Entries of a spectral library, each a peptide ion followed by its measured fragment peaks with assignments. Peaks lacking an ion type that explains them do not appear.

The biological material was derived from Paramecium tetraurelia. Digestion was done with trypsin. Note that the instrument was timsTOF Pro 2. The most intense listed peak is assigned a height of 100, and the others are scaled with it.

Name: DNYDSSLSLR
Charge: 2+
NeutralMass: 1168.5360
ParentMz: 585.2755
mass_to_charge: [86.097, 87.056, 88.040, 136.076, 175.118, 202.081, 212.066, 213.050, 230.077, 251.102, 279.096, 288.200, 375.234, 376.113, 488.318, 575.351, 662.380, 777.409, 940.471]
rel_int: [23, 3, 19, 32, 12, 13, 12, 10, 52, 4, 4, 4, 15, 8, 18, 25, 88, 100, 54]
ann: ["immonium L/I", "immonium N", "a1", "immonium Y", "y1", "a2", "b2-H2O", "b2-NH3", "b2", "YD-CO internal", "YD internal", "y2", "y3", "b3-NH3", "y4", "y5", "y6", "y7", "y8"]
Reliability: 0.99

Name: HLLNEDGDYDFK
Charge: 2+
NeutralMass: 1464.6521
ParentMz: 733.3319
mass_to_charge: [110.071, 120.081, 129.102, 130.086, 136.075, 147.112, 223.155, 251.149, 294.180, 346.222, 409.208, 572.269, 894.395, 1102.423, 1172.470, 1215.505, 1216.517]
rel_int: [68, 22, 32, 10, 35, 29, 64, 100, 59, 12, 12, 13, 18, 14, 19, 39, 39]
ann: ["immonium H", "immonium F", "y1-H2O", "y1-NH3", "immonium Y", "y1", "a2", "b2", "y2", "b3-H2O", "y3", "y4", "b8", "y9", "b10", "y10", "y10 13C"]
Reliability: 0.99

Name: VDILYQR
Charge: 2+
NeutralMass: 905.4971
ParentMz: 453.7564
mass_to_charge: [72.081, 84.045, 86.097, 88.040, 101.071, 136.075, 158.092, 175.118, 187.107, 215.101, 303.176, 328.188, 466.241, 579.321, 692.403, 807.431]
rel_int: [71, 14, 100, 3, 4, 16, 4, 20, 7, 26, 8, 4, 44, 48, 42, 22]
ann: ["immonium V", "immonium Q-NH3", "immonium L/I", "immonium D", "immonium Q", "immonium Y", "y1-NH3", "y1", "a2", "b2", "y2", "b3", "y3", "y4", "y5", "y6"]
Reliability: 0.99